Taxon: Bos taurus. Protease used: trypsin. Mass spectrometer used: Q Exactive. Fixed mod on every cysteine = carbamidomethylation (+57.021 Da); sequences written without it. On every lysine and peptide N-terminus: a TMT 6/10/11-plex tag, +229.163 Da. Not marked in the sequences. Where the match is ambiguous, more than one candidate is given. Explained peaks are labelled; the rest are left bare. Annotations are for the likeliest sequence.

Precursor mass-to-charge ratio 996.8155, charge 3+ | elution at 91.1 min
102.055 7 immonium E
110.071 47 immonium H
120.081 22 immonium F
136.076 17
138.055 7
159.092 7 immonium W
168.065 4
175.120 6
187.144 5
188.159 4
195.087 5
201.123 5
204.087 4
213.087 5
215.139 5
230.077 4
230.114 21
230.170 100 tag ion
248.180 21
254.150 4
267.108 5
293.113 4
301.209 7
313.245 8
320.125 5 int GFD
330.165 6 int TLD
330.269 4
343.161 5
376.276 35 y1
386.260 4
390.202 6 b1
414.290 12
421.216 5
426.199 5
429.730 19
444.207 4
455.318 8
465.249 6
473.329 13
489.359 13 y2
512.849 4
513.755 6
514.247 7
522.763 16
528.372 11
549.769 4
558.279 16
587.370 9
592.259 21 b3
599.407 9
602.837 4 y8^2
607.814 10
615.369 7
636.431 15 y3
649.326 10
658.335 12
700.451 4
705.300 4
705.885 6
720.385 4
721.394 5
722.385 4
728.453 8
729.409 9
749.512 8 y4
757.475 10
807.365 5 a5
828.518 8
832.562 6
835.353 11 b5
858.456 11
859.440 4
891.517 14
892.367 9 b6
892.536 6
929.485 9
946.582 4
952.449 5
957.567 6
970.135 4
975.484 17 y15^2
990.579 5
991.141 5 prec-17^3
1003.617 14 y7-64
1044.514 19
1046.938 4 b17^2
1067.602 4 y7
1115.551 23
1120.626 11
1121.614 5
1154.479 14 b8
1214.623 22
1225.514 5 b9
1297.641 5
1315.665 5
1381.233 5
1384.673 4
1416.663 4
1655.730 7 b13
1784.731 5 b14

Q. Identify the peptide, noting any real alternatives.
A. {"CSDGWGFDATTLDEHGNM[+15.9949]LFLK": "99%"}

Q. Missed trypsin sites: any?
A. No, none.

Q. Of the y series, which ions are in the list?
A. y1, y2, y3, y4, y7, y8 and y15.

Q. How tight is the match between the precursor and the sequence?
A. The deviation from the calculated m/z of 996.8139 is +1.6 ppm.

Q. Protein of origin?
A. Hemopexin (HPX, Q3SZV7), residues 52 to 73.